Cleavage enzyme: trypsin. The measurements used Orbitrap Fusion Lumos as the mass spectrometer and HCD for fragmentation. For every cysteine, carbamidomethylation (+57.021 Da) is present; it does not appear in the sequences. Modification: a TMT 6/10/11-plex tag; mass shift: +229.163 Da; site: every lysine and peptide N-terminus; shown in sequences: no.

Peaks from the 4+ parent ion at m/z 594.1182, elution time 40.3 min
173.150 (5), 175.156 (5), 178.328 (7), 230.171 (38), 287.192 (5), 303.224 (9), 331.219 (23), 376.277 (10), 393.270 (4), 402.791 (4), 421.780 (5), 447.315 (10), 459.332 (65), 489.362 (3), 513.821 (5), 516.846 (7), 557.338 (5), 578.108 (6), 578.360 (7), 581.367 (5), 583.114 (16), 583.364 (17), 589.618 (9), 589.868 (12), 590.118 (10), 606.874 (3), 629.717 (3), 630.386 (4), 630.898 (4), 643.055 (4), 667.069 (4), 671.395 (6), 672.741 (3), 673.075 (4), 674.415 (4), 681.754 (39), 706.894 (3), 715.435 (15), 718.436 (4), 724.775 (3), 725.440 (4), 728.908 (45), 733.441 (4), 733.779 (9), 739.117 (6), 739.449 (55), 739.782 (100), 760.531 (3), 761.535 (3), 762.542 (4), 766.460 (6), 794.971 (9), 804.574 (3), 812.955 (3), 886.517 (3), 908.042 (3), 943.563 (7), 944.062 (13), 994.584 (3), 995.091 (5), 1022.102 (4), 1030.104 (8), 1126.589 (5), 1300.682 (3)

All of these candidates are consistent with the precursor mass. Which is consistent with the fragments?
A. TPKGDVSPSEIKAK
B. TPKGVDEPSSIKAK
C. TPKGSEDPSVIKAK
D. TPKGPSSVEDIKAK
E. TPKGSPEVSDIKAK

D (TPKGPSSVEDIKAK). b and y ions that find a matching peak: 13 for A, 13 for B, 13 for C, 21 for D and 17 for E.

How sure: 0.99
Ions assigned:
- 376.277: y1
- 447.315: y2
- 804.574: y3
- 402.791: y3^2
- 459.332: y4^2
- 516.846: y5^2
- 581.367: y6^2
- 630.898: y7^2
- 674.415: y8^2
- 766.460: y10^2
- 794.971: y11^2
- 681.754: y13^3
- 331.219: b1
- 393.270: b3^2
- 421.780: b4^2
- 513.821: b6^2
- 557.338: b7^2
- 606.874: b8^2
- 671.395: b9^2
- 728.908: b10^2
- 643.055: b12^3
- 303.224: a1
- 589.618: parent-18^4
- 589.868: parent-17^4
- 230.171: whole tag
- 590.118: parent-17^4 M+1